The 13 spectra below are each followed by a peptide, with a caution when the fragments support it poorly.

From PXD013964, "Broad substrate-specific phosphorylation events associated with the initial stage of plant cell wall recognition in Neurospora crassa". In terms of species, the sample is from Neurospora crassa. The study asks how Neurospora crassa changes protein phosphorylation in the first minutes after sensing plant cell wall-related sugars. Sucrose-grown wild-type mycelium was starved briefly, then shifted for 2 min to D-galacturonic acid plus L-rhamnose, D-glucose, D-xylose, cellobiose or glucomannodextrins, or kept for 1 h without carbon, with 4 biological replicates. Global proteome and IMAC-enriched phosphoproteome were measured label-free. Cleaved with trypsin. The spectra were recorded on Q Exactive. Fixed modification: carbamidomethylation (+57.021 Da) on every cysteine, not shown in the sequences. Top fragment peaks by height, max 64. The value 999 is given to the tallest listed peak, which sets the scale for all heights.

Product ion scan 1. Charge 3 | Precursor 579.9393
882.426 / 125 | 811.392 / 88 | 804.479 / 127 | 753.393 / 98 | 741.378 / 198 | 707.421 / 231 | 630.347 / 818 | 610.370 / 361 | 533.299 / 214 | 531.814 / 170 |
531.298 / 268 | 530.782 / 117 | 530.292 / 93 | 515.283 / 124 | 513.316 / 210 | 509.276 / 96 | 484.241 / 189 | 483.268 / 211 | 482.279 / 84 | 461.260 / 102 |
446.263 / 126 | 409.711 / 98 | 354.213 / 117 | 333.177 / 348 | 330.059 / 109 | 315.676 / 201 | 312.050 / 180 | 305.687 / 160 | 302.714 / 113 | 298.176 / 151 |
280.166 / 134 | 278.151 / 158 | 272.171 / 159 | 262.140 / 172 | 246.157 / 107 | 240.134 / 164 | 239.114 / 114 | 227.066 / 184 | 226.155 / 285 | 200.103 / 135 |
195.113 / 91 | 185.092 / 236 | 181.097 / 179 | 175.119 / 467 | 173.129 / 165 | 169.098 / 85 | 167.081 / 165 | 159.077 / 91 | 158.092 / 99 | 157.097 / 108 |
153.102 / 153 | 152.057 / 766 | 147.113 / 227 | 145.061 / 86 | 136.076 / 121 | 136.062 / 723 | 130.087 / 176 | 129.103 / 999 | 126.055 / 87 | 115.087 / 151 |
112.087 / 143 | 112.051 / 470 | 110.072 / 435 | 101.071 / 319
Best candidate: KPKS[+79.9663]EDGSAQPSIADK
P(correct): 50%
Alternative assignments: KPKSEDGS[+79.9663]AQPSIADK (50%)
Fragment matches, assuming the first:
m/z 147.11: y1+
m/z 262.14: y2+
m/z 333.18: y3+
m/z 446.26: y4+
m/z 533.30: y5+
m/z 630.35: y6+
m/z 315.68: y6++
m/z 226.16: b2+
m/z 129.10: y1-H2O+
m/z 130.09: y1-NH3+
m/z 515.28: y5-H2O+
m/z 741.38: y7-NH3+
m/z 811.39: b8-H3PO4+
m/z 882.43: b9-H3PO4+
m/z 280.17: PSI-H2O internal
m/z 298.18: PSI internal
m/z 484.24: PSIAD internal
m/z 101.07: immonium Q

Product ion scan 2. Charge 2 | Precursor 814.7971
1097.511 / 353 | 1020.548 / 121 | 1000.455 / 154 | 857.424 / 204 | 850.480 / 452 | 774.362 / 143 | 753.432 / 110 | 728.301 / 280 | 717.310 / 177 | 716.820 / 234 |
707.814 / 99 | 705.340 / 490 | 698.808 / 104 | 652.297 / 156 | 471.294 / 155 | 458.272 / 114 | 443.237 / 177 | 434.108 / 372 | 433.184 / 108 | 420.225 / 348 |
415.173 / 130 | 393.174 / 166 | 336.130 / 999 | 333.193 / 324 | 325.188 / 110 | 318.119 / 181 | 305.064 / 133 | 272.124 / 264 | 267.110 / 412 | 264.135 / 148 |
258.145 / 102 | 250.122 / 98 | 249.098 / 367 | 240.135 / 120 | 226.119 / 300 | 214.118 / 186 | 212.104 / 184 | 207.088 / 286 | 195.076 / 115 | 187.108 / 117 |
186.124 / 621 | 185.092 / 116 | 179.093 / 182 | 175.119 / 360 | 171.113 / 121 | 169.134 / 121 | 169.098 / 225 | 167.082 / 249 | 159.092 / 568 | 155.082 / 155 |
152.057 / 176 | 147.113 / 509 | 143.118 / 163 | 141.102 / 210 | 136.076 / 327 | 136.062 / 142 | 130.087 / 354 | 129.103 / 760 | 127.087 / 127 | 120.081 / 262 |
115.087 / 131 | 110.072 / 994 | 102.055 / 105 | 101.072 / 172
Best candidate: [+42.0106]-SHS[+79.9663]PPES[+79.9663]PGMSWK
P(correct): 98%
Alternative assignments: none
Monoisotopic mass: 1627.5779 Da | Explained intensity: 48% | Backbone bonds with an ion: 6 of 12 | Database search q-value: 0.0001
Fragment matches:
m/z 147.11: y1+
m/z 333.19: y2+
m/z 420.23: y3+
m/z 705.34: y6+
m/z 267.11: b2+
m/z 434.11: b3+
m/z 129.10: y1-H2O+
m/z 130.09: y1-NH3+
m/z 774.36: y7-H3PO4+
m/z 1000.46: y9-H3PO4+
m/z 1097.51: y10-H3PO4+
m/z 249.10: b2-H2O+
m/z 336.13: b3-H3PO4+
m/z 433.18: b4-H3PO4+
m/z 102.06: a1+
m/z 127.09: PG-CO internal
m/z 155.08: PG internal
m/z 305.06: HS[+79.9663] internal
m/z 110.07: immonium H
m/z 159.09: immonium W

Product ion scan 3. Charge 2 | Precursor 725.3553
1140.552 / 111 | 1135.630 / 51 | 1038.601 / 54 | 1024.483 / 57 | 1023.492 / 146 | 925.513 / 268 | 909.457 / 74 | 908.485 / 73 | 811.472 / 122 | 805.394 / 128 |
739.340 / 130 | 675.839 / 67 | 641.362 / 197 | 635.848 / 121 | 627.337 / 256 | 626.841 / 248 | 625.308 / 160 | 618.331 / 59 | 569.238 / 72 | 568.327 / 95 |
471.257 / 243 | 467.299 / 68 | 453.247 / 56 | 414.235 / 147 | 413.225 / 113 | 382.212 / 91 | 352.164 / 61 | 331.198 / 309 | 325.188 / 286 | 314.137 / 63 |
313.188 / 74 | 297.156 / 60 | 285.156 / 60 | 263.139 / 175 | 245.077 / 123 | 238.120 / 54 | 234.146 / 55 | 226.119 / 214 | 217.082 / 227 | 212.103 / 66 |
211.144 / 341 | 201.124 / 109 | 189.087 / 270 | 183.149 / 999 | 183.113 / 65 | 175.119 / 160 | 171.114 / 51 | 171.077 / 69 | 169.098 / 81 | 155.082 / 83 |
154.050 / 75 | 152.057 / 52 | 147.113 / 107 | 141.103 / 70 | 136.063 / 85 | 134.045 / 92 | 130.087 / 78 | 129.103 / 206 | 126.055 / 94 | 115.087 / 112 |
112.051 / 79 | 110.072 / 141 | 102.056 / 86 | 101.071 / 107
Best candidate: SEPINGLGIGT[+79.9663]PSK
P(correct): 99%
Alternative assignments: none
Monoisotopic mass: 1448.6912 Da | Explained intensity: 41% | Backbone bonds with an ion: 9 of 13 | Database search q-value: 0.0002
Fragment matches:
m/z 147.11: y1+
m/z 234.15: y2+
m/z 331.20: y3+
m/z 569.24: y5+
m/z 739.34: y7+
m/z 909.46: y9+
m/z 1023.49: y10+
m/z 217.08: b2+
m/z 314.14: b3+
m/z 129.10: y1-H2O+
m/z 130.09: y1-NH3+
m/z 313.19: y3-H2O+
m/z 414.24: y4-H3PO4+
m/z 471.26: y5-H3PO4+
m/z 641.36: y7-H3PO4+
m/z 811.47: y9-H3PO4+
m/z 925.51: y10-H3PO4+
m/z 1038.60: y11-H3PO4+
m/z 1135.63: y12-H3PO4+
m/z 568.33: y12-H3PO4++
m/z 189.09: a2+
m/z 285.16: ING internal
m/z 325.19: PIN internal
m/z 382.21: PING internal
m/z 102.06: immonium E

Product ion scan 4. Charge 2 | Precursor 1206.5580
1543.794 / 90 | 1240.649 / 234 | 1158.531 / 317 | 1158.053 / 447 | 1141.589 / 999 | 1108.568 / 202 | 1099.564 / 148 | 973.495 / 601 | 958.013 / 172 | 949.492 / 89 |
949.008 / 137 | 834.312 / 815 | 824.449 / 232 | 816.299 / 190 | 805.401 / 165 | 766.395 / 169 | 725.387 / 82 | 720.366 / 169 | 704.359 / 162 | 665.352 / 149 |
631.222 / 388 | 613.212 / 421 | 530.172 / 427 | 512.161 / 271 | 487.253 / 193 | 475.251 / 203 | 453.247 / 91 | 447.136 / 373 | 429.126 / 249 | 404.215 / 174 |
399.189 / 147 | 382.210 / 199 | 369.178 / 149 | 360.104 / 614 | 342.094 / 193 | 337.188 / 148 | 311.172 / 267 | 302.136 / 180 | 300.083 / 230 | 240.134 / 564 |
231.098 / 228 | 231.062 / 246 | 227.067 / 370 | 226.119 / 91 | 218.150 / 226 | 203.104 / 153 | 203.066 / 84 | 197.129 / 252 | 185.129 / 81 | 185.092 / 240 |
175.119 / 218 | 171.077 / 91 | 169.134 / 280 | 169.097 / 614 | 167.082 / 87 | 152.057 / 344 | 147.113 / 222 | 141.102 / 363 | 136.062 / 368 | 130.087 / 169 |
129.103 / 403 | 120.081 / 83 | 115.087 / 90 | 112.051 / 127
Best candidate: TEAPVLSASQSKS[+79.9663]S[+79.9663]LTSGSSSIK
P(correct): 25%
Alternative assignments: TEAPVLSASQS[+79.9663]KS[+79.9663]SLTSGSSSIK (15%); TEAPVLSASQS[+79.9663]KSS[+79.9663]LTSGSSSIK (15%); TEAPVLSAS[+79.9663]QSKS[+79.9663]SLTSGSSSIK (5%)
Fragment matches, assuming the first:
m/z 147.11: y1+
m/z 665.35: y7+
m/z 766.40: y8+
m/z 231.10: b2+
m/z 302.14: b3+
m/z 399.19: b4+
m/z 129.10: y1-H2O+
m/z 130.09: y1-NH3+
m/z 203.10: a2+

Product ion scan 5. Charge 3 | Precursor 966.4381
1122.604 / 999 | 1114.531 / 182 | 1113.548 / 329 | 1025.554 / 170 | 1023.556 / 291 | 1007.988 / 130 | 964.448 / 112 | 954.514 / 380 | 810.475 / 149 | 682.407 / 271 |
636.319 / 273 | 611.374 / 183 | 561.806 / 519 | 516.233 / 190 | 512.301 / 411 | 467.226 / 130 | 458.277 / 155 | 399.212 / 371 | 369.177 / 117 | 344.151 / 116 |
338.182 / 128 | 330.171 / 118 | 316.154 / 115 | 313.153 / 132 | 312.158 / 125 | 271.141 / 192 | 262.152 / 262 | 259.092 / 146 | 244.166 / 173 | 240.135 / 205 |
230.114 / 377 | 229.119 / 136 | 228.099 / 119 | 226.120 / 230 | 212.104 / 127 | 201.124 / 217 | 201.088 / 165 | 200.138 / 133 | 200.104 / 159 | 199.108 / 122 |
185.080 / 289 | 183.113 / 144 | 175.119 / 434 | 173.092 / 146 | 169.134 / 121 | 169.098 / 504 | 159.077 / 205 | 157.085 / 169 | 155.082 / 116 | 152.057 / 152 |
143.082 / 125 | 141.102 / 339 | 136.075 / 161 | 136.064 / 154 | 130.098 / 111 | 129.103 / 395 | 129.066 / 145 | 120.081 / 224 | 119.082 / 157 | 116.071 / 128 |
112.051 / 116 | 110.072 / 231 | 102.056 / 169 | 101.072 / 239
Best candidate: SASGTST[+79.9663]PNSGSSRPATPPLGPVEDEYR
P(correct): 35%
Alternative assignments: SASGTS[+79.9663]TPNSGSSRPATPPLGPVEDEYR (20%); SAS[+79.9663]GTSTPNSGSSRPATPPLGPVEDEYR (15%); SASGT[+79.9663]STPNSGSSRPATPPLGPVEDEYR (15%)
Fragment matches, assuming the first:
m/z 175.12: y1+
m/z 338.18: y2+
m/z 467.23: y3+
m/z 964.45: y8+
m/z 636.32: y11++
m/z 1007.99: y19++
m/z 1113.55: y21++
m/z 159.08: b2+
m/z 228.10: b3-H2O+
m/z 102.06: immonium E
m/z 136.08: immonium Y

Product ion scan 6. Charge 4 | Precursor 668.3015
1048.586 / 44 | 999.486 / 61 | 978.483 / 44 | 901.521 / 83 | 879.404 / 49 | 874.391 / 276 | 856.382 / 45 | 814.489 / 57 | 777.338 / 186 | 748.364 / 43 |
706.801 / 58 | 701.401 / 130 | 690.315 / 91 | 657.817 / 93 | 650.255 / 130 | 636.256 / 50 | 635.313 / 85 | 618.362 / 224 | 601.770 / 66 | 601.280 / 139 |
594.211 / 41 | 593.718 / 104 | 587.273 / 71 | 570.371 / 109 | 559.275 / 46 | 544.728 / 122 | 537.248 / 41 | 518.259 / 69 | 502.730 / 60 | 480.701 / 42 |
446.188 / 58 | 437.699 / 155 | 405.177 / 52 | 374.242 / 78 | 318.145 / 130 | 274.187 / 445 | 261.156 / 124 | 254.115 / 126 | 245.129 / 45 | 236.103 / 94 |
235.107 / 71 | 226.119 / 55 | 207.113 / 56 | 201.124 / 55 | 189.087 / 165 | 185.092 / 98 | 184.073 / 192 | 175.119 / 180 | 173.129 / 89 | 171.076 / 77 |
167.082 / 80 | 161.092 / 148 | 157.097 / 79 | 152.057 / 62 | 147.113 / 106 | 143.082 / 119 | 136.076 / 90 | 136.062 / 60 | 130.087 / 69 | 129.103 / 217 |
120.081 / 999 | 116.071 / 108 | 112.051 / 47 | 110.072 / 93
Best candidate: AGS[+79.9663]PGSHSSSHNLLPSSLPSGDEDVR
P(correct): 35%
Alternative assignments: AGSPGSHS[+79.9663]SSHNLLPSSLPSGDEDVR (15%); AGSPGSHSS[+79.9663]SHNLLPSSLPSGDEDVR (10%); AGSPGS[+79.9663]HSSSHNLLPSSLPSGDEDVR (10%)
Fragment matches, assuming the first:
m/z 175.12: y1+
m/z 274.19: y2+
m/z 518.26: y4+
m/z 777.34: y7+
m/z 874.39: y8+
m/z 437.70: y8++
m/z 593.72: b12++
m/z 650.26: b13++
m/z 706.80: b14++
m/z 856.38: y8-H2O+
m/z 544.73: b12-H3PO4++
m/z 657.82: b14-H3PO4++
m/z 110.07: immonium H

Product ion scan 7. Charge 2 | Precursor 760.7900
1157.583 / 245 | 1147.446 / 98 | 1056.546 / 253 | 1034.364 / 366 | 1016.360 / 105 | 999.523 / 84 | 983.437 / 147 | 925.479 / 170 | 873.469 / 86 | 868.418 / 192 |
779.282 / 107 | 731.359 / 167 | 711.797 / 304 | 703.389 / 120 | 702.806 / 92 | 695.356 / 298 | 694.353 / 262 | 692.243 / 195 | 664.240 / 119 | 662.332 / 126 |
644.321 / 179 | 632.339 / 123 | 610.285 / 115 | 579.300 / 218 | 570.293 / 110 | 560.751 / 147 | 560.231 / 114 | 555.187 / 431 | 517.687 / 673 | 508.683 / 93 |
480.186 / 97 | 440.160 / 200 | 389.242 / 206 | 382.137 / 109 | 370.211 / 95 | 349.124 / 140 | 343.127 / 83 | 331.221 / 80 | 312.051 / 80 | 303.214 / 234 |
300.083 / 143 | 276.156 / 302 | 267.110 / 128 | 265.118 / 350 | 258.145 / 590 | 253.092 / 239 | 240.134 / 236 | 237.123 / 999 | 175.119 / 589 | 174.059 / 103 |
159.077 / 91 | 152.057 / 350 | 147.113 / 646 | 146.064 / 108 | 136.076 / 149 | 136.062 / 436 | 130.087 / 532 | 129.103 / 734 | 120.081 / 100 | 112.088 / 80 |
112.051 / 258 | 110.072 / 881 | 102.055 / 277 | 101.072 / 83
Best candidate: [+42.0106]-MEHDHSAS[+79.9663]DIEK
P(correct): 80%
Alternative assignments: [+42.0106]-MEHDHS[+79.9663]ASDIEK (20%)
Fragment matches, assuming the first:
m/z 147.11: y1+
m/z 276.16: y2+
m/z 389.24: y3+
m/z 174.06: b1+
m/z 440.16: b3+
m/z 555.19: b4+
m/z 692.24: b5+
m/z 779.28: b6+
m/z 129.10: y1-H2O+
m/z 130.09: y1-NH3+
m/z 258.15: y2-H2O+
m/z 644.32: y6-H3PO4+
m/z 731.36: y7-H3PO4+
m/z 868.42: y8-H3PO4+
m/z 983.44: y9-H3PO4+
m/z 560.75: y10-H3PO4++
m/z 1034.36: b9-H3PO4+
m/z 517.69: b9-H3PO4++
m/z 1147.45: b10-H3PO4+
m/z 146.06: a1+
m/z 711.80: p-H3PO4++
m/z 159.08: SA internal
m/z 253.09: HD internal
m/z 267.11: EH internal
m/z 382.14: EHD internal
m/z 102.06: immonium E
m/z 110.07: immonium H

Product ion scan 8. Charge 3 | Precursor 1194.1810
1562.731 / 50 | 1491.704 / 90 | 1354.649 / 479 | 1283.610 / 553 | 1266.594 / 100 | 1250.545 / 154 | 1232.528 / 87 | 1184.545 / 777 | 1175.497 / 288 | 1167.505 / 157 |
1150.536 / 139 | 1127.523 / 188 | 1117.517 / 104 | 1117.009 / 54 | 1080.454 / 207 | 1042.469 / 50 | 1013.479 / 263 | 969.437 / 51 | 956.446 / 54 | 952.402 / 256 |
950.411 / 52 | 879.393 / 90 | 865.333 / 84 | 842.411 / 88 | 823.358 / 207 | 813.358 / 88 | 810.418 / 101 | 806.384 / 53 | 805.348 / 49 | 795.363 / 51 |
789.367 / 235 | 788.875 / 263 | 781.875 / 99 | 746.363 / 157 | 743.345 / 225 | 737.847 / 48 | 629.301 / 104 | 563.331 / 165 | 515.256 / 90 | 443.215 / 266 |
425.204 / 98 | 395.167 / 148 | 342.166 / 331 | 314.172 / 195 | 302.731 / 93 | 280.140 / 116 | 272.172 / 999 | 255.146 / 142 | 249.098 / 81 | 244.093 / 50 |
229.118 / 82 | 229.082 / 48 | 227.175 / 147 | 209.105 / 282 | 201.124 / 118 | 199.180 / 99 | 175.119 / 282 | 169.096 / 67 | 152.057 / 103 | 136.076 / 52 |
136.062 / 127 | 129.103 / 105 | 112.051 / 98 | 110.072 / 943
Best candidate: [+42.0106]-ADITDQHEQTS[+79.9663]PTELDDAHAVGNGNVNNNEPR
P(correct): 80%
Alternative assignments: [+42.0106]-ADITDQHEQT[+79.9663]SPTELDDAHAVGNGNVNNNEPR (15%)
Fragment matches, assuming the first:
m/z 175.12: y1+
m/z 272.17: y2+
m/z 515.26: y4+
m/z 629.30: y5+
m/z 743.35: y6+
m/z 842.41: y7+
m/z 956.45: y8+
m/z 1013.48: y9+
m/z 1127.52: y10+
m/z 1184.55: y11+
m/z 1283.61: y12+
m/z 1354.65: y13+
m/z 1491.70: y14+
m/z 746.36: y14++
m/z 1562.73: y15+
m/z 781.88: y15++
m/z 1117.01: y21++
m/z 229.08: b2+
m/z 342.17: b3+
m/z 443.22: b4+
m/z 823.36: b7+
m/z 952.40: b8+
m/z 1080.45: b9+
m/z 255.15: y2-NH3+
m/z 1167.51: y11-NH3+
m/z 1266.59: y12-NH3+
m/z 737.85: y14-NH3++
m/z 425.20: b4-H2O+
m/z 805.35: b7-H2O+
m/z 314.17: a3+
m/z 795.36: a7+
m/z 201.12: DI-CO internal
m/z 209.11: AH internal
m/z 229.12: DI internal
m/z 244.09: DQ internal
m/z 280.14: AHA internal
m/z 395.17: QHE internal
m/z 110.07: immonium H
m/z 1117.52: y21++ isotope

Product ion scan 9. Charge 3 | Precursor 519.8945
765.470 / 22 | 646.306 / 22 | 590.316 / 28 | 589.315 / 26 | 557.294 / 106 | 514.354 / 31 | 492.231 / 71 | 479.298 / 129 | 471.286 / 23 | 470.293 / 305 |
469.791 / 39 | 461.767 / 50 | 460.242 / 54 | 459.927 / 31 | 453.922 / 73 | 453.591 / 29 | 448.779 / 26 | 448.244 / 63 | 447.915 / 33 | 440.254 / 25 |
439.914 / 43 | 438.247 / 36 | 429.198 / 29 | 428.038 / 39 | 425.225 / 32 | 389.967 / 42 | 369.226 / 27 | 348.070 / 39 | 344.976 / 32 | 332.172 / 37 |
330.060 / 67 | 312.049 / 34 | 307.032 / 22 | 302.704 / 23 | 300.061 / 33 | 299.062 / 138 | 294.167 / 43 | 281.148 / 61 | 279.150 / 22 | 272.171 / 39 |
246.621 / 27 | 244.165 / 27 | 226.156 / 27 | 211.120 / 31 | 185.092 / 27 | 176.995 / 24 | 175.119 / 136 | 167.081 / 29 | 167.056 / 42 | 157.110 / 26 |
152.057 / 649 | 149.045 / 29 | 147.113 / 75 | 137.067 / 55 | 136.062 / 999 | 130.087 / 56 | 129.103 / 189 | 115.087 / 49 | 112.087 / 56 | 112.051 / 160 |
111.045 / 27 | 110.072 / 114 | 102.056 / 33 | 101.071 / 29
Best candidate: RHES[+79.9663]PGQEPPSEK
P(correct): 90%
Alternative assignments: none
Monoisotopic mass: 1556.6621 Da | Explained intensity: 18% | Backbone bonds with an ion: 4 of 12 | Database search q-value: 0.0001
Fragment matches:
m/z 147.11: y1+
m/z 460.24: y4+
m/z 557.29: y5+
m/z 279.15: y5++
m/z 294.17: b2+
m/z 129.10: y1-H2O+
m/z 130.09: y1-NH3+
m/z 492.23: b4-H3PO4+
m/z 246.62: b4-H3PO4++
m/z 646.31: b6-H3PO4+
m/z 101.07: immonium Q
m/z 102.06: immonium E
m/z 110.07: immonium H
m/z 112.09: immonium R-NH3

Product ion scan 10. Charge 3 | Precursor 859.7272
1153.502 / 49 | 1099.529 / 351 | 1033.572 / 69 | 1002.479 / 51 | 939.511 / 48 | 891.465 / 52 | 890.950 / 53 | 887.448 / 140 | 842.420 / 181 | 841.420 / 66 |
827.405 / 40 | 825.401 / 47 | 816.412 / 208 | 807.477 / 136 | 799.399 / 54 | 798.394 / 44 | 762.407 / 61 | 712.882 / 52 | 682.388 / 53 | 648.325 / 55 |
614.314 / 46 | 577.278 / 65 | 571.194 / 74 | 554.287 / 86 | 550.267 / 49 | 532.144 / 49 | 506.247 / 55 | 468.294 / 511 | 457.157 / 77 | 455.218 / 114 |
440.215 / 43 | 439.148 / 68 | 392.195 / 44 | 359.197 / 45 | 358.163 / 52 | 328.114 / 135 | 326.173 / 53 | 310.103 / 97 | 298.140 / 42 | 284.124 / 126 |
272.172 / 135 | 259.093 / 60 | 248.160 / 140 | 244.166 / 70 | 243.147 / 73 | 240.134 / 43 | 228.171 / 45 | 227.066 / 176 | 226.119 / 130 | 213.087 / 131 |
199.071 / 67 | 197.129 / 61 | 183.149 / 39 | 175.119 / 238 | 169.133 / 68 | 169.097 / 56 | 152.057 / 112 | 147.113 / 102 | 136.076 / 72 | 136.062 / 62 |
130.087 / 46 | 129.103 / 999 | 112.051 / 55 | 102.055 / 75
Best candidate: [+42.0106]-S[+79.9663]DTENKPVEEVKPDAPAAAEETK
P(correct): 50%
Alternative assignments: [+42.0106]-SDT[+79.9663]ENKPVEEVKPDAPAAAEETK (50%)
Fragment matches, assuming the first:
m/z 147.11: y1+
m/z 248.16: y2+
m/z 506.25: y4+
m/z 577.28: y5+
m/z 648.33: y6+
m/z 816.41: y8+
m/z 887.45: y9+
m/z 1002.48: y10+
m/z 1099.53: y11+
m/z 550.27: y11++
m/z 614.31: y12++
m/z 842.42: y16++
m/z 890.95: y17++
m/z 129.10: y1-H2O+
m/z 130.09: y1-NH3+
m/z 359.20: y3-H2O+
m/z 798.39: y8-H2O+
m/z 227.07: b2-H3PO4+
m/z 328.11: b3-H3PO4+
m/z 457.16: b4-H3PO4+
m/z 571.19: b5-H3PO4+
m/z 439.15: b7-NH3++
m/z 1153.50: b10-H3PO4+
m/z 240.13: APA internal
m/z 284.12: PDA internal
m/z 326.17: PVE internal
m/z 358.16: VEE internal
m/z 440.22: PAAAE internal
m/z 554.29: PVEEV internal
m/z 102.06: immonium E

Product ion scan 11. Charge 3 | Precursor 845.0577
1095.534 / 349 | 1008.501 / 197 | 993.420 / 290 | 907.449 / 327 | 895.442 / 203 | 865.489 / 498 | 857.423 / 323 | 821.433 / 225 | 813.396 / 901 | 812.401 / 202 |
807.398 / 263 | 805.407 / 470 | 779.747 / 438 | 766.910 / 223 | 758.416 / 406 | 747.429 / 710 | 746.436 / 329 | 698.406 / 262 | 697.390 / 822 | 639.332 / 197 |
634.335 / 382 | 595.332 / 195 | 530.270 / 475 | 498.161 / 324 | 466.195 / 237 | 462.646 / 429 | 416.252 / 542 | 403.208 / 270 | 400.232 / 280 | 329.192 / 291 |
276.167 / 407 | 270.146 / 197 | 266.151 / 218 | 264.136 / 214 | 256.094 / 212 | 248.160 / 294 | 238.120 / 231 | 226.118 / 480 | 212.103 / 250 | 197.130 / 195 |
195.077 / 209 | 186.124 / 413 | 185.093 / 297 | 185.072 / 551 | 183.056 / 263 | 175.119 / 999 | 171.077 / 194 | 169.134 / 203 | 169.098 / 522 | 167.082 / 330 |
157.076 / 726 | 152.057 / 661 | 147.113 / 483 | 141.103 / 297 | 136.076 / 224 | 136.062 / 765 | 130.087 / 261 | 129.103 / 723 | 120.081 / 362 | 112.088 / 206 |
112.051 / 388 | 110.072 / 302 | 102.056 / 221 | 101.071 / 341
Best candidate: AGS[+79.9663]RERPS[+79.9663]PPAGM[+15.9949]VVPAPPSPATK
P(correct): 90%
Alternative assignments: none
Monoisotopic mass: 2532.1597 Da | Explained intensity: 23% | Backbone bonds with an ion: 7 of 23 | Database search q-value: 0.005
Fragment matches:
m/z 147.11: y1+
m/z 248.16: y2+
m/z 416.25: y4+
m/z 697.39: y7+
m/z 865.49: y9+
m/z 634.34: y13++
m/z 766.91: y16++
m/z 129.10: y1-H2O+
m/z 130.09: y1-NH3+
m/z 639.33: b6-H3PO4+
m/z 101.07: a2+
m/z 812.40: p-H3PO4+++
m/z 102.06: immonium E
m/z 112.09: immonium R-NH3

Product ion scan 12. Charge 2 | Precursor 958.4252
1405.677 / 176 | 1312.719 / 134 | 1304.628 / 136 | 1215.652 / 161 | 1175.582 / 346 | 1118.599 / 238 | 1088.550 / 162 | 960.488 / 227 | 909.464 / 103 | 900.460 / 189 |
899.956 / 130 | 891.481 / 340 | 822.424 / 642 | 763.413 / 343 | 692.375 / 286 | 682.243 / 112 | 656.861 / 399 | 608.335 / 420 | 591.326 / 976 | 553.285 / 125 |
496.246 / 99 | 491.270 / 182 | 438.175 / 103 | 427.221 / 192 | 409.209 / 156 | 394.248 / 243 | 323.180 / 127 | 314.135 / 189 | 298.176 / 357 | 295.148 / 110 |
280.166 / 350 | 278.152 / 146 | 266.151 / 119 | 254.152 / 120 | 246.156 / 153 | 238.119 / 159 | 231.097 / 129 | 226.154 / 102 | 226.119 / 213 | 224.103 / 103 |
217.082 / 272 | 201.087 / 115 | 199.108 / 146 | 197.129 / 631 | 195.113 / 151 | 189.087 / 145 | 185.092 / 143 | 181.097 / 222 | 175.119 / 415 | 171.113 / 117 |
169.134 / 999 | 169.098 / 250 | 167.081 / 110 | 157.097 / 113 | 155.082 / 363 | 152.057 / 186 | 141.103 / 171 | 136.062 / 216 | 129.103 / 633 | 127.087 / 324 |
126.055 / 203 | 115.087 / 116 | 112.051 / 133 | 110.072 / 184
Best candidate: SEPVTESQS[+79.9663]GAATPTFAR
P(correct): 95%
Alternative assignments: none
Monoisotopic mass: 1914.8361 Da | Explained intensity: 31% | Backbone bonds with an ion: 7 of 17
Fragment matches:
m/z 175.12: y1+
m/z 246.16: y2+
m/z 591.33: y5+
m/z 692.38: y6+
m/z 763.41: y7+
m/z 217.08: b2+
m/z 314.14: b3+
m/z 960.49: y10-H3PO4+
m/z 1088.55: y11-H3PO4+
m/z 1175.58: y12-H3PO4+
m/z 1304.63: y13-H3PO4+
m/z 1405.68: y14-H3PO4+
m/z 496.25: b5-H2O+
m/z 189.09: a2+
m/z 280.17: PVT-H2O internal
m/z 298.18: PVT internal
m/z 427.22: EPVT internal

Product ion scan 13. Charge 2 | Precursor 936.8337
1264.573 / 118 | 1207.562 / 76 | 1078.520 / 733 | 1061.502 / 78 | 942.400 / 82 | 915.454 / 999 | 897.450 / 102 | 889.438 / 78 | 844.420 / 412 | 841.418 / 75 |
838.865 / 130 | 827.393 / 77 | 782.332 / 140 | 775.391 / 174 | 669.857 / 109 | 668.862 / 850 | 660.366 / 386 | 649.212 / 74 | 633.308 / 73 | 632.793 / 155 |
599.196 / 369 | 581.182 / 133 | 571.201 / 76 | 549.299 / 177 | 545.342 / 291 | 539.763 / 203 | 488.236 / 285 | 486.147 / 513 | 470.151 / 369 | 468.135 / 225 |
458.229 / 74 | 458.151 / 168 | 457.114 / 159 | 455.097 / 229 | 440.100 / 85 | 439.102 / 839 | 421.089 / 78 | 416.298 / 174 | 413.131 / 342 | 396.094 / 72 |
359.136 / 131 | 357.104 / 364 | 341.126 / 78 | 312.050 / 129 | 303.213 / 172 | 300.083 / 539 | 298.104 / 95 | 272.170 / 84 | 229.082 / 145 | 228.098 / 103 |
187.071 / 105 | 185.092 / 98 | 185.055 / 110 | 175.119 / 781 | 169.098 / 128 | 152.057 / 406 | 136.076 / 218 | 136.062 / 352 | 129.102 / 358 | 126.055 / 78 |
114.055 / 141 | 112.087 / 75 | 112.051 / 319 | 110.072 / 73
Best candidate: [+42.0106]-ADS[+79.9663]DGEYAS[+79.9663]DDELKR
P(correct): 99%
Alternative assignments: none
Monoisotopic mass: 1871.6500 Da | Explained intensity: 45% | Backbone bonds with an ion: 9 of 14
Fragment matches:
m/z 175.12: y1+
m/z 303.21: y2+
m/z 416.30: y3+
m/z 545.34: y4+
m/z 660.37: y5+
m/z 775.39: y6+
m/z 942.40: y7+
m/z 114.06: b1+
m/z 229.08: b2+
m/z 844.42: y7-H3PO4+
m/z 915.45: y8-H3PO4+
m/z 458.23: y8-H3PO4++
m/z 1078.52: y9-H3PO4+
m/z 539.76: y9-H3PO4++
m/z 1207.56: y10-H3PO4+
m/z 1264.57: y11-H3PO4+
m/z 632.79: y11-H3PO4++
m/z 298.10: b3-H3PO4+
m/z 413.13: b4-H3PO4+
m/z 470.15: b5-H3PO4+
m/z 599.20: b6-H3PO4+
m/z 187.07: GE internal
m/z 112.09: immonium R-NH3
m/z 136.08: immonium Y